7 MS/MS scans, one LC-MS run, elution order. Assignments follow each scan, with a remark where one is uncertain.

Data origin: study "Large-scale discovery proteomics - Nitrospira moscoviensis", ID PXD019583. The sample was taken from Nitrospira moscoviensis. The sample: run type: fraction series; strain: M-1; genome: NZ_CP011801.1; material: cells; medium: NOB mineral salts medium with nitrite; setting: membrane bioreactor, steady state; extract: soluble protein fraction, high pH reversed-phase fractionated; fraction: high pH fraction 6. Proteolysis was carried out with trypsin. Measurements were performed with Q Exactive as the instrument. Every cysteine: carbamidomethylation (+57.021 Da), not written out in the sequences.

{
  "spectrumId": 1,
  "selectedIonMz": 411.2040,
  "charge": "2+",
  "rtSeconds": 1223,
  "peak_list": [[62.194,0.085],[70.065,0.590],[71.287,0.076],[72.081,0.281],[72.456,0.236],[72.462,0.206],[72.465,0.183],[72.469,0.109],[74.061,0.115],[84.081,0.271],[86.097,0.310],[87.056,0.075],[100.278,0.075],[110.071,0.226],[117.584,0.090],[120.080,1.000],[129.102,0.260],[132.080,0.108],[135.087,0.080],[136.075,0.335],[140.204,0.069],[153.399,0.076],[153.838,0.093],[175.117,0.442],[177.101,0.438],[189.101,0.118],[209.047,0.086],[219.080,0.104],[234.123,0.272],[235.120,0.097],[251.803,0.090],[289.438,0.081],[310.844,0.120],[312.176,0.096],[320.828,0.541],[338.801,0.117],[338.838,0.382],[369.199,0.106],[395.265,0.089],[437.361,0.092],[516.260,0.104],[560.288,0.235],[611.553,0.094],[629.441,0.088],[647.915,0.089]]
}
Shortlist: unidentified
Measured neutral mass: 820.393 Da

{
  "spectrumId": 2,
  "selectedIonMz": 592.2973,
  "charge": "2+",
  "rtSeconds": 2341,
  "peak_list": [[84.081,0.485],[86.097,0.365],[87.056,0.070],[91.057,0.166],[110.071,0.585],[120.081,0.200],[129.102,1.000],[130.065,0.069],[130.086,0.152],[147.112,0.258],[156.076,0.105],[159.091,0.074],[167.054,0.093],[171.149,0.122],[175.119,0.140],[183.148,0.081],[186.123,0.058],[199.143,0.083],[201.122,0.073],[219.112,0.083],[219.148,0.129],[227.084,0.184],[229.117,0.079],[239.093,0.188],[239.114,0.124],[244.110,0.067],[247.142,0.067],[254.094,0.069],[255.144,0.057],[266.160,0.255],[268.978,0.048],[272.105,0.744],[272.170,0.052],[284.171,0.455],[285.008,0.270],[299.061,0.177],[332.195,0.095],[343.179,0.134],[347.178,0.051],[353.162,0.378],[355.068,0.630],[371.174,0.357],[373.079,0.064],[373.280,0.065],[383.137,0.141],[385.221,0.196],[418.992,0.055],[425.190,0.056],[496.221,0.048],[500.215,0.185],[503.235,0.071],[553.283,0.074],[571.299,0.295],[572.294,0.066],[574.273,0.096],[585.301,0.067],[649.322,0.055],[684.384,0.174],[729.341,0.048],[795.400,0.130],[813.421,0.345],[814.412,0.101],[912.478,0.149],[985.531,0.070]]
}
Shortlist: no reliable match
Measured neutral mass: 1182.580 Da

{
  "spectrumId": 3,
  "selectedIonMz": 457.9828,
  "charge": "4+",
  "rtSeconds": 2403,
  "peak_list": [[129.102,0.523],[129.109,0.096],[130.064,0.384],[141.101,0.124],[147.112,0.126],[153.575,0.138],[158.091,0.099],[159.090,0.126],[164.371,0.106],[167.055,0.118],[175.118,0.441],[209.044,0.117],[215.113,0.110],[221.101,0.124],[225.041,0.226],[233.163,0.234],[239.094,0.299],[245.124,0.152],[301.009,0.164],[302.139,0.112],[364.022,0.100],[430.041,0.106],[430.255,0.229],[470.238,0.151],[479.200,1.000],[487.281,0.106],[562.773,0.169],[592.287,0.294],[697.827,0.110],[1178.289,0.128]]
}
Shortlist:
1. AKLTHQEMANLIGCSR - 90%
From protein: Transcriptional regulator (NITMOv2_4136, A0A0K2GHS5); Residues: 183-198; Measured neutral mass: 1827.902 Da
Peak labels: y1 = 175.118, y4 = 479.200, y5 = 592.287, b8^2+ = 470.238, b10^2+ = 562.773, y1-17 = 158.091, y2-17 = 245.124

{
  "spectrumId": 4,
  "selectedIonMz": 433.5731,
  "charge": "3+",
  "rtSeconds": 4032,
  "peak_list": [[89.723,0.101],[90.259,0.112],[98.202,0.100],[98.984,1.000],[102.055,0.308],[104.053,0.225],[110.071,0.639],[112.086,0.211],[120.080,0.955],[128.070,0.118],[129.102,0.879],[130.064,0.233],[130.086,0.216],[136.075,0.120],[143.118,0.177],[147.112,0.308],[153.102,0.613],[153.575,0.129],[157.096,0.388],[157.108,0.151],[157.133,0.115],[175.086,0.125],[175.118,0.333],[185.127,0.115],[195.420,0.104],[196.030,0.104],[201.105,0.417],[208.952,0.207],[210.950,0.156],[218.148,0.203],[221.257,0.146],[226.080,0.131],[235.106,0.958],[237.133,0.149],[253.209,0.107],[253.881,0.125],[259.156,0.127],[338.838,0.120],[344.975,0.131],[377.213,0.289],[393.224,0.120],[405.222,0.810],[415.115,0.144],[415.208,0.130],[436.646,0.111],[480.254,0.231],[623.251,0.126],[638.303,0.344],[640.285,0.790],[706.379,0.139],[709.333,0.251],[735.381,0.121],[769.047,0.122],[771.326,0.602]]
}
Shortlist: no confident match
Measured neutral mass: 1297.697 Da

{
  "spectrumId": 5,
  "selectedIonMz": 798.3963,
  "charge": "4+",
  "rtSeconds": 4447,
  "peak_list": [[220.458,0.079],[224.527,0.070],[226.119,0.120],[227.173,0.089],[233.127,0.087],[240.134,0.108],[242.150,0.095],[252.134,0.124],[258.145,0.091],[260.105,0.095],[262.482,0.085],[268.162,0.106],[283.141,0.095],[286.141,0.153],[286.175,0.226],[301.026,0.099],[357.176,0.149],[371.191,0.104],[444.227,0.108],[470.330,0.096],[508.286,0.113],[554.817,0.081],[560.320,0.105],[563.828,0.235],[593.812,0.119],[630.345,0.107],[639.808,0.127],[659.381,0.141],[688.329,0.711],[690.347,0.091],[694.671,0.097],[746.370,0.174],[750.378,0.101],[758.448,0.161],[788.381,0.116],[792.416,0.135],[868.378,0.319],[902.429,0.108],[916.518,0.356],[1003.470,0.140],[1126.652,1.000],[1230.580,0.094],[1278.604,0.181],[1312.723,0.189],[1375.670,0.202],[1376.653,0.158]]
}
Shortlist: none found
Measured neutral mass: 3189.556 Da
Some peaks fit a peptide that may have been co-isolated: VALGEPIGTVVTLGNR (2+, m/z 798.46): y6 = 659.381, y7 = 758.448, y9 = 916.518, y11 = 1126.652, y13 = 1312.723

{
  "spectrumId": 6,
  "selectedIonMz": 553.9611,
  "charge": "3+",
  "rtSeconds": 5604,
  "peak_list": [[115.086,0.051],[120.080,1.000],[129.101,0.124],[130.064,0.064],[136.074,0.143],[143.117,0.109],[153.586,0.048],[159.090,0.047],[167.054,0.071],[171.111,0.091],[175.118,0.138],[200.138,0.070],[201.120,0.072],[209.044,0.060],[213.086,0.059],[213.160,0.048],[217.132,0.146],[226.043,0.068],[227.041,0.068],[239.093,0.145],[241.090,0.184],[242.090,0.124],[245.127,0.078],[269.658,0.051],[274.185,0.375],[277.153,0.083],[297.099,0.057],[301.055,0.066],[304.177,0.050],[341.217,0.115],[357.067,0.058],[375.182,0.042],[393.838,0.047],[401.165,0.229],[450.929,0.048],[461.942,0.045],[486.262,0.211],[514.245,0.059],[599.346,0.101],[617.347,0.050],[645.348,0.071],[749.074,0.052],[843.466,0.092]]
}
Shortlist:
1. VAIAEGFEPFLPDVR - 90%
From protein: Lipoprotein (NITMOv2_1960, A0A0K2GCQ6); Residues: 99-113; Measured neutral mass: 1658.861 Da
Peak labels: y1 = 175.118, y2 = 274.185, y4 = 486.262, y5 = 599.346, y7 = 843.466, b2 = 171.111, a2 = 143.117, int. PD = 213.086, int. PF-28 = 217.132, int. PF = 245.127, immonium F = 120.080

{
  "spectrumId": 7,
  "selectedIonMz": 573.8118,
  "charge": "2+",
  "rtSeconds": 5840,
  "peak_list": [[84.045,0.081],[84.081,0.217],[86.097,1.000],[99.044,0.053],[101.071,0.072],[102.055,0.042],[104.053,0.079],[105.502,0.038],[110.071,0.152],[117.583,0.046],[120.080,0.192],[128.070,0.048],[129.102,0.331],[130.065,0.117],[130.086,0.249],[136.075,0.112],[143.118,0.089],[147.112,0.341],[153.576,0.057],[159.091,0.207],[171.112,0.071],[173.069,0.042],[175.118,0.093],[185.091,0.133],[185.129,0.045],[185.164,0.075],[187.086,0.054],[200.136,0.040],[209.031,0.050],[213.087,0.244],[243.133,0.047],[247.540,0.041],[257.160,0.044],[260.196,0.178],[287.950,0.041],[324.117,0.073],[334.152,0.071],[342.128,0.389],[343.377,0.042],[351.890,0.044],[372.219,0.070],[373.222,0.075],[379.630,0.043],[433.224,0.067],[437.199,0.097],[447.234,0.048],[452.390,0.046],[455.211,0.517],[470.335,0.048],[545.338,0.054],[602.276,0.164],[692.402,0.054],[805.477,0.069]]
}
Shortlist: unidentified
Measured neutral mass: 1145.609 Da